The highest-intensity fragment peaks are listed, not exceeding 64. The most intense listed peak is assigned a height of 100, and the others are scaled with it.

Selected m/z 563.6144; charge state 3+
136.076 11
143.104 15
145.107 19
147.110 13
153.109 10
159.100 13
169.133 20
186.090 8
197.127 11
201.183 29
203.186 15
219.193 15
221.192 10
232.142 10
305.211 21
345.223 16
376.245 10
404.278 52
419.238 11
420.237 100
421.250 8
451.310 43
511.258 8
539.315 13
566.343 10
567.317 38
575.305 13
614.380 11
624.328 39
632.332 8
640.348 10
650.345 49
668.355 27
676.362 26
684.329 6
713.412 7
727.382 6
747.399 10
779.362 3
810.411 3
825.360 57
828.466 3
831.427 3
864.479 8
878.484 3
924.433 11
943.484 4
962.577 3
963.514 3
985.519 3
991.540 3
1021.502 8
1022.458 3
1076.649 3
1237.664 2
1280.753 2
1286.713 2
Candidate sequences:
* (itraq8)-DFTPVC(mmts)TTELGR [confident]
Modifications: an iTRAQ 8-plex tag on the N-terminus and methylthio (MMTS) blocking on C6; Molecular formula: C65[13C]7H117N18[15N]O23S2; Share of listed intensity explained: 51%; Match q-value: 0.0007; From protein: Peroxiredoxin-6 (PRDX6, P30041); Protein positions: 42-53; Observed mass: 1687.821 Da; Order not fixed by the main ion series: T8-E9, G11-R12
Peak assignments:
int(PV-CO): 169.133
int(PV): 197.127
y2: 232.142
tag ion: 305.211
y3: 345.223
b1: 420.237
a2: 539.315
b2: 567.317
y5: 575.305
a3: 640.348
b3-H2O: 650.345
b3: 668.355
y6: 676.362
b4-H2O: 747.399
y7: 825.360
b5: 864.479
y8: 924.433

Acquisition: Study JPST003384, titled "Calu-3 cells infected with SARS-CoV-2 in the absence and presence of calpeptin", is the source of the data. The sample material stems from Homo sapiens. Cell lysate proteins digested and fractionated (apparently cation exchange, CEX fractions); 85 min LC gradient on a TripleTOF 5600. Conditions of this sample: strain: Calu-3; material: cells. Cleavage enzyme: trypsin. Mass spectrometer: TripleTOF 5600.